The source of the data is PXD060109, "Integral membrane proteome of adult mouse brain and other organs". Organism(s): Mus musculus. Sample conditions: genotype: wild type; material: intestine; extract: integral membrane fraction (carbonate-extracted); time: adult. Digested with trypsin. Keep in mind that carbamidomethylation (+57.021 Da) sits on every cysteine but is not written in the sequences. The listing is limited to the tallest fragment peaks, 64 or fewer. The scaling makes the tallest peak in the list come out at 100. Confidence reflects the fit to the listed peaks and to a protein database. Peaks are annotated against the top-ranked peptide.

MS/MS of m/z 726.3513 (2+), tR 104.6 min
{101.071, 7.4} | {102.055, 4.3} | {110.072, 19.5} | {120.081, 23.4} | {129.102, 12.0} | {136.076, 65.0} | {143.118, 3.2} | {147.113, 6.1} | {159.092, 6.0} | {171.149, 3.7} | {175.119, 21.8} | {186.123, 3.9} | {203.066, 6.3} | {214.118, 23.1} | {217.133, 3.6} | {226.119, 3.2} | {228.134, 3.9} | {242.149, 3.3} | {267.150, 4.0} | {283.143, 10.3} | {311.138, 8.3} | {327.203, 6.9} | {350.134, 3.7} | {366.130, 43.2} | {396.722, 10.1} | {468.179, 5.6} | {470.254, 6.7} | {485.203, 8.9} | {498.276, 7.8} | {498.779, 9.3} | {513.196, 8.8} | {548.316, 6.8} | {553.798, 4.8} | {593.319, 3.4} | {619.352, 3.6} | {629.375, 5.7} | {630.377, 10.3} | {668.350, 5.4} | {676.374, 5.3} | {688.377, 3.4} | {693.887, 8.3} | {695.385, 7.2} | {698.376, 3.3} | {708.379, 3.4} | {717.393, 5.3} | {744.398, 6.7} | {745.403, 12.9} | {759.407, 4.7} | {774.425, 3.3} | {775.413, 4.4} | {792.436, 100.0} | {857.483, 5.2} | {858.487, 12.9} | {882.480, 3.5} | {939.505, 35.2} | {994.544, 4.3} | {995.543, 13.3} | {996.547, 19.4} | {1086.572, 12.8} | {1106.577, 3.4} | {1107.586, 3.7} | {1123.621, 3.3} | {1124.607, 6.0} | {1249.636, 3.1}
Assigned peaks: 175.119: y1, 548.316: y5, 695.385: y6, 792.436: y7, 396.722: y7++, 939.505: y8, 470.254: y8++, 1086.572: y9, 1249.636: y10, 203.066: b2, 366.130: b3, 513.196: b4, 774.425: y7-H2O, 775.413: y7-NH3, 485.203: a4, 186.123: int GK, 283.143: int YF-CO, 311.138: int YF, 120.081: imm F, 136.076: imm Y
Matches:
1. SDYFFPFSTGKR, high, 99%
Formula: C69H94N16O19; Calculated mass: 1450.6881 Da; Error: -0.0 ppm; Bond coverage: 7 of 11; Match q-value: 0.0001; Precursor neutral mass: 1450.688 Da